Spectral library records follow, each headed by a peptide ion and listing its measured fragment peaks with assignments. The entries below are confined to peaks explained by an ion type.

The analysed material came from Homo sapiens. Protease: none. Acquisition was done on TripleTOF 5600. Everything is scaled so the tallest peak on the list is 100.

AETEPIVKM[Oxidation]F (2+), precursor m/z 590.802
173.092: 38 [a2]
201.086: 59 [b2]
284.122: 50 [b3-H2O]
302.131: 33 [b3]
313.119: 41 [y2]
441.215: 69 [y3]
540.286: 50 [y4]
582.284: 31 [parent-NH3^2+]
750.416: 100 [y6]
Probability: 0.99